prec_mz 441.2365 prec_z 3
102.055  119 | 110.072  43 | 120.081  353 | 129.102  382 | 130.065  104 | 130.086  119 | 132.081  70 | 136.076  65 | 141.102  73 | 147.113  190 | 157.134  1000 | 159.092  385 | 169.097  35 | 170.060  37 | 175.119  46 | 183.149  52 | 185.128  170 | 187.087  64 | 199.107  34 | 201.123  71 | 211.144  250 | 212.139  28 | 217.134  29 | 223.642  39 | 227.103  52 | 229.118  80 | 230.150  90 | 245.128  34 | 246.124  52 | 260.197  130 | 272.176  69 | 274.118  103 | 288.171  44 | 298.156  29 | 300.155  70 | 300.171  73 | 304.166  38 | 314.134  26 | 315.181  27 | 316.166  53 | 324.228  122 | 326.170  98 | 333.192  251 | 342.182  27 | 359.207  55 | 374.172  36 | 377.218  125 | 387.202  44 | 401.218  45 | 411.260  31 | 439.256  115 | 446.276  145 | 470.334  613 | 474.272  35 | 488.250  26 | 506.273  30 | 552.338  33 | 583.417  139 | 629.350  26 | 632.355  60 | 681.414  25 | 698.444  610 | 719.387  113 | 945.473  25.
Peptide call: TKFPESWLWK [99%]
PTMs: none | Calculated mass: 1320.6867 Da | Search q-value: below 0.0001
Fragment annotation:
102.055  119 immonium E | 110.072  43 n/a | 120.081  353 immonium F | 129.102  382 y1-H2O | 130.065  104 n/a | 130.086  119 y1-NH3 | 132.081  70 n/a | 136.076  65 n/a | 141.102  73 n/a | 147.113  190 y1 | 157.134  1000 n/a | 159.092  385 immonium W | 169.097  35 n/a | 170.060  37 n/a | 175.119  46 n/a | 183.149  52 n/a | 185.128  170 n/a | 187.087  64 n/a | 199.107  34 n/a | 201.123  71 n/a | 211.144  250 n/a | 212.139  28 b2-H2O | 217.134  29 n/a | 223.642  39 y3²⁺ | 227.103  52 n/a | 229.118  80 n/a | 230.150  90 b2 | 245.128  34 n/a | 246.124  52 n/a | 260.197  130 n/a | 272.176  69 n/a | 274.118  103 n/a | 288.171  44 n/a | 298.156  29 n/a | 300.155  70 n/a | 300.171  73 n/a | 304.166  38 n/a | 314.134  26 internal PES | 315.181  27 y2-H2O | 316.166  53 y2-NH3 | 324.228  122 n/a | 326.170  98 n/a | 333.192  251 y2 | 342.182  27 n/a | 359.207  55 b3-H2O | 374.172  36 internal FPE | 377.218  125 b3 | 387.202  44 internal SWL | 401.218  45 n/a | 411.260  31 n/a | 439.256  115 n/a | 446.276  145 y3 | 470.334  613 n/a | 474.272  35 b4 | 488.250  26 n/a | 506.273  30 n/a | 552.338  33 n/a | 583.417  139 n/a | 629.350  26 n/a | 632.355  60 y4 | 681.414  25 n/a | 698.444  610 n/a | 719.387  113 y5 | 945.473  25 n/a.

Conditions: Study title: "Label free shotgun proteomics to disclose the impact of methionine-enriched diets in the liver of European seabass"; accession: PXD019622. The sample is from Dicentrarchus labrax. Conditions of this sample: material: liver; time: 85 days of feeding. Protease for the digest: trypsin. MS/MS acquired on Q Exactive.